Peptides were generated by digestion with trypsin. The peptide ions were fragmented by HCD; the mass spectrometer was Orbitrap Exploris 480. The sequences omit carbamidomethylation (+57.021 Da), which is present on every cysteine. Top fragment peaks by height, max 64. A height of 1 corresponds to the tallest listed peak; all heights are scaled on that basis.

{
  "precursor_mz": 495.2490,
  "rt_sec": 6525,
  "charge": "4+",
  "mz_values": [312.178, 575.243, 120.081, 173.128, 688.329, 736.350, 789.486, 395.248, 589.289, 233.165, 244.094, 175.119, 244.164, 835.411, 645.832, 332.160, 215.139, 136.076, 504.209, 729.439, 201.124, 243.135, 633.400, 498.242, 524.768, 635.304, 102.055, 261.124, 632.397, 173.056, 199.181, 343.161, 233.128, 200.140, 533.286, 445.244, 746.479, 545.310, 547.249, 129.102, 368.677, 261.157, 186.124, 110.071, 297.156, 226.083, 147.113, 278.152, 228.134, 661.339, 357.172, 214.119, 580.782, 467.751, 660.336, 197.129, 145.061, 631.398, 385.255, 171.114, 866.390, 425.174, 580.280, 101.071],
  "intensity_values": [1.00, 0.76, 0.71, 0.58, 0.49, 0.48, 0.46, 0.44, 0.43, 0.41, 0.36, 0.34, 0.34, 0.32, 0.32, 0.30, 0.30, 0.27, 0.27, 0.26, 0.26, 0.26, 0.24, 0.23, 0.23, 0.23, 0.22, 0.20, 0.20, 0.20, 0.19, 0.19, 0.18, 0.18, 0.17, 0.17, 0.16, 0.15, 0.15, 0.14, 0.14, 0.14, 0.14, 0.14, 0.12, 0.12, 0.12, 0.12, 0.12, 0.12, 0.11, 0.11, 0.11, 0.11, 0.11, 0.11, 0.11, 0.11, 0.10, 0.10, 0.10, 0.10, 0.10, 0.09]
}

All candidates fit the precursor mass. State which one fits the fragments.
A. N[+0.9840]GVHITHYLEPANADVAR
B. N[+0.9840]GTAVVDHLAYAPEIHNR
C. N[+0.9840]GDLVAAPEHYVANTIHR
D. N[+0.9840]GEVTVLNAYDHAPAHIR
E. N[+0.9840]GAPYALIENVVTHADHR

Answer: E
The matched b and y ions number 2 for A, 2 for B, 4 for C, 2 for D and 16 for E.

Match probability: 98%
Fragment matches:
- y2, 312.178
- b6, 575.243
- int. VT-CO, 173.128
- b7, 688.329
- y6, 736.350
- y10 2+, 589.289
- b3, 244.094
- y1, 175.119
- y7, 835.411
- y11 2+, 645.832
- int. APY, 332.160
- int. IE-CO, 215.139
- imm. Y, 136.076
- b5, 504.209
- int. VT, 201.124
- int. IE, 243.135
- y4, 498.242
- y9 2+, 524.768
- y5, 635.304
- imm. E, 102.055
- int. PY, 261.124
- b2, 173.056
- int. ENV, 343.161
- int. PY-CO, 233.128
- int. PYAL, 445.244
- a6, 547.249
- y6 2+, 368.677
- int. NV-CO, 186.124
- imm. H, 110.071
- b3-H2O, 226.083
- int. NV, 214.119
- y10-NH3 2+, 580.782
- y8 2+, 467.751
- a7, 660.336
- a2, 145.061
- y10-H2O 2+, 580.280